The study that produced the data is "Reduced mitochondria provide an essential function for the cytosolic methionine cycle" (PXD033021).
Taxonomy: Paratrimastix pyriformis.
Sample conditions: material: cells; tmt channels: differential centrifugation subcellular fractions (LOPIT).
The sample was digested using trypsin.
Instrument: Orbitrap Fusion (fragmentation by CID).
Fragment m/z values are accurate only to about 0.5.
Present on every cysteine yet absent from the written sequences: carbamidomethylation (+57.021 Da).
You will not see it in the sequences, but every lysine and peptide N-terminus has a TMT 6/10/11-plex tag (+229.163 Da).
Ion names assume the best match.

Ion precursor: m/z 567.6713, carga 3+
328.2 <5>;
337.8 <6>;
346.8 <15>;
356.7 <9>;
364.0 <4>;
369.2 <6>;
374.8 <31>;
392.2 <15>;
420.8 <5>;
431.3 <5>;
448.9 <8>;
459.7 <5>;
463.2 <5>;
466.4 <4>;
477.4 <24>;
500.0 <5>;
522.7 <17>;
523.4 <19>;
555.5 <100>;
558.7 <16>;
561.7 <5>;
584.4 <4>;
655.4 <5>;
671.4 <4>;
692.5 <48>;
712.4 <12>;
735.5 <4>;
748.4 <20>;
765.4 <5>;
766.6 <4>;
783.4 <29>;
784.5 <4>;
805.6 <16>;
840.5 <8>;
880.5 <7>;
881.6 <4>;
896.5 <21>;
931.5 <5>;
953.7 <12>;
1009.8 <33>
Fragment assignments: y(5)+ = 555.5; y(6)+ = 692.5; y(6)++ = 346.8; y(7)+ = 805.6; b(4)+ = 584.4; b(5)+ = 655.4; b(6)+ = 712.4; b(6)++ = 356.7; b(7)+ = 783.4; b(7)++ = 392.2; b(8)+ = 896.5; b(8)++ = 448.9; b(9)+ = 1009.8; b(13)++ = 735.5; b(7)-H2O+ = 765.4; b(7)+ 13C = 784.5
Proposed peptide: EGPAAGALLHPLLGR
Estimated confidence: very high, 99%
Modifications: only the fixed ones; Calculated mass: 1699.9936 Da; Error: -0.9 ppm; Intensity explained: 59%; Bonds covered: 8 of 14; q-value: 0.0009; Taxon: Paratrimastix pyriformis; Neutral mass: 1699.992 Da; Termini: one end was not made by the enzyme; Residues the ladder does not order: E1-A4, P11-L13, G14-R15